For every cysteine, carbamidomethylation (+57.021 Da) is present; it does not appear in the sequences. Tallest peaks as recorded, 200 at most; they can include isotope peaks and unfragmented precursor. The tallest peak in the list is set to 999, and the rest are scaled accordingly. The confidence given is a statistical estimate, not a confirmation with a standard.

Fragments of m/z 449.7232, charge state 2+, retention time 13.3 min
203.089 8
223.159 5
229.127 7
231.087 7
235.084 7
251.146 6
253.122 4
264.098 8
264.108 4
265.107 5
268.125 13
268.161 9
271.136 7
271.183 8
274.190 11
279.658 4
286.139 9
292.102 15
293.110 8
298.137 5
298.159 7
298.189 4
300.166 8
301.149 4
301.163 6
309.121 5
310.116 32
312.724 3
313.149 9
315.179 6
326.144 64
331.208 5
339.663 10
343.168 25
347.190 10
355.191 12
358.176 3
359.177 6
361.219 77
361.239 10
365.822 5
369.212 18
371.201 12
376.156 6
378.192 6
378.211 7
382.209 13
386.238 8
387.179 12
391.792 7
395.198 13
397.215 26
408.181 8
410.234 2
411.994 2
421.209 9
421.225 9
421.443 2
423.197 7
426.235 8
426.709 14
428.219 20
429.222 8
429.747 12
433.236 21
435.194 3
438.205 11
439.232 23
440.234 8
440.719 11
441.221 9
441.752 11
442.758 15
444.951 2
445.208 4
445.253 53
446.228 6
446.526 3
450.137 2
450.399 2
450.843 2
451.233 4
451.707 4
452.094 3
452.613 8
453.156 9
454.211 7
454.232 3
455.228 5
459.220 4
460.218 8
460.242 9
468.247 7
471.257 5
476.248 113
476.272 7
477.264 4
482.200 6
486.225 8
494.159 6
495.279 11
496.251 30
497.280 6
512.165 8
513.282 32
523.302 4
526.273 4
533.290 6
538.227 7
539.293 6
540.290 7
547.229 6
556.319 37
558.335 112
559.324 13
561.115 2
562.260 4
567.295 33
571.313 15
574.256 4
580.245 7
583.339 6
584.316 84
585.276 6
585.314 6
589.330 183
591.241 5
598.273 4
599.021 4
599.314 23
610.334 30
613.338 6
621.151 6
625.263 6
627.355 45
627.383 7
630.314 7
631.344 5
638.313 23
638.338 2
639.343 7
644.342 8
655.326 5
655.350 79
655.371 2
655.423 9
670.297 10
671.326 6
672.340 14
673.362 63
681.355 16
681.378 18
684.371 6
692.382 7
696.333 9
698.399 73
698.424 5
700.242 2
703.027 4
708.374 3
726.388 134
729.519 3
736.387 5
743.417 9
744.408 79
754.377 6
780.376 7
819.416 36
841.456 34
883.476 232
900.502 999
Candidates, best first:
1) GDHIDSVR	confident, 99%
Modifications: none | Molecular formula: C36H59N13O14 | Theoretical neutral mass: 897.4304 Da | Precursor error: +1.6 ppm | Intensity explained: 17% | Bonds covered: 6 of 7 | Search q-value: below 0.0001 | Observed mass: 897.432 Da
Peak identities:
274.190 → y2
361.219 → y3
476.248 → y4
589.330 → y5
726.388 → y6
421.209 → y7²⁺
310.116 → b3
423.197 → b4
538.227 → b5
625.263 → b6
459.220 → y4-NH3
571.313 → y5-H2O
708.374 → y6-H2O
355.191 → y6-NH3²⁺
292.102 → b3-H2O
440.719 → precursor-H2O²⁺
441.221 → precursor-H2O²⁺ isotope

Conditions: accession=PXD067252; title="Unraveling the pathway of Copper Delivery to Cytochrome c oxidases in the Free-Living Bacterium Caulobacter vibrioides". Biological source: Caulobacter vibrioides NA1000. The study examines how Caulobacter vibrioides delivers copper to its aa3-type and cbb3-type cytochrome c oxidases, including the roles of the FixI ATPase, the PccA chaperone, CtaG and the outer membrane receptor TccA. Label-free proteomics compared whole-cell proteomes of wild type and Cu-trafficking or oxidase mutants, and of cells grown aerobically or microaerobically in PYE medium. Sample conditions: strain: NA1000; material: whole cells. Proteins were subjected to digestion with trypsin. The instrument was timsTOF Pro.